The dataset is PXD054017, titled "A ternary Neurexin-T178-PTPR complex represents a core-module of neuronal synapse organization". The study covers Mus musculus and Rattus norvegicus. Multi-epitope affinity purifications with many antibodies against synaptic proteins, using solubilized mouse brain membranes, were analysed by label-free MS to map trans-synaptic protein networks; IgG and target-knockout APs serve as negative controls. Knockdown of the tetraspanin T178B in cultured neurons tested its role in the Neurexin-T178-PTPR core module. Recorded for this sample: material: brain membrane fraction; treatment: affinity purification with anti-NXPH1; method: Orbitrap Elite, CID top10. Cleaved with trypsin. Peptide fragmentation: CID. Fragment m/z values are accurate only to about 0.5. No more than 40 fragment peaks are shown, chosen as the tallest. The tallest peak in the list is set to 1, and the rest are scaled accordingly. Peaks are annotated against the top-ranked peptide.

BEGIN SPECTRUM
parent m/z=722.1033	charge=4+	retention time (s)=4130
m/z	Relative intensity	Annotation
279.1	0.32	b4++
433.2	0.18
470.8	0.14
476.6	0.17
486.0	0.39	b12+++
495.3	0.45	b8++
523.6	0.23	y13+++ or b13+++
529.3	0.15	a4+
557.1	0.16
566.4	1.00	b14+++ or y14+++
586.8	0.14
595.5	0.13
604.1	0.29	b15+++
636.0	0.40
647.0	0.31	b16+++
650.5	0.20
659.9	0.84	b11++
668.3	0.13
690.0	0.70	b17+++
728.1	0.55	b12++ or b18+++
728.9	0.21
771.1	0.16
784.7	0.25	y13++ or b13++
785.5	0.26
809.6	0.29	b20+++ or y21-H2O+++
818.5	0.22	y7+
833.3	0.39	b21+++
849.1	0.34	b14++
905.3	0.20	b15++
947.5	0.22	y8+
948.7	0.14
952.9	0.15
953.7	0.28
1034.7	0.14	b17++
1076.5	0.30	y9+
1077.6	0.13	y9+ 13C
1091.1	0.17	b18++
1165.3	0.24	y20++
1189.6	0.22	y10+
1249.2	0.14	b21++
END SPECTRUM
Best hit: RREDSMVDNSQHLQIEELMNALEK
Confidence: confident
Chemical formula: C118H197N37O43S2
Calculated monoisotopic mass: 2884.3807 Da
Matched intensity: 75%
Backbone bonds with an ion: 10 of 23
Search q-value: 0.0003
Residues whose order the peaks leave open: R1-D4, S5-D8, N9-Q11, L13-Q14, M19-A21, L22-K24